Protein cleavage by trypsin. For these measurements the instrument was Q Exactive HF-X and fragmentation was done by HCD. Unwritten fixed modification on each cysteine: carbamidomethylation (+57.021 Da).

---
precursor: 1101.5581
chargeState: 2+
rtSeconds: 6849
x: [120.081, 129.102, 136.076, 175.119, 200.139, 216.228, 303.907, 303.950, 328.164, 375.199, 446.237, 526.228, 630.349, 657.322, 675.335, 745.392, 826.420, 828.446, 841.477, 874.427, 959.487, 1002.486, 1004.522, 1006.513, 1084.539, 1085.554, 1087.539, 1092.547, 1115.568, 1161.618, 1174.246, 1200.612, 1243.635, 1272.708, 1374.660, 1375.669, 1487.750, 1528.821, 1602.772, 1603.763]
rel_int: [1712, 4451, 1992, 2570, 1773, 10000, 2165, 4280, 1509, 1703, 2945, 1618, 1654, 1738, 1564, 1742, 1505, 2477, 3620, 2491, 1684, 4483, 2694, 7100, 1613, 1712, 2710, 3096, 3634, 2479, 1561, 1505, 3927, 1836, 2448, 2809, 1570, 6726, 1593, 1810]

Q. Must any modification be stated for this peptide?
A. No, there is none to report.

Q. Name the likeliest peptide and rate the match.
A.
#1 AKSLEADLMQLQEDLAAAER [firm, 98%]

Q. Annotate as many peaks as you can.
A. 175.119 (y1), 375.199 (y3), 446.237 (y4), 630.349 (y6), 745.392 (y7), 874.427 (y8), 1002.486 (y9), 1115.568 (y10), 1243.635 (y11), 1374.660 (y12), 1487.750 (y13), 1602.772 (y14), 200.139 (b2), 828.446 (b8), 959.487 (b9), 1087.539 (b10), 1200.612 (b11), 1092.547 (precursor-H2O²⁺), 1375.669 (y12+i), 1603.763 (y14+i)

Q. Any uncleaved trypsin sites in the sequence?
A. The count is 1, after K2.

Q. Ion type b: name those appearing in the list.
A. b2, b8, b9, b10 and b11.

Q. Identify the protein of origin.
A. Myosin-11 (Myh11, O08638), residues 1682 to 1701.

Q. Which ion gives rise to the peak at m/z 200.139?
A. That's b2 at m/z 200.139, in other words the first 2 residues (AK), charge 1+.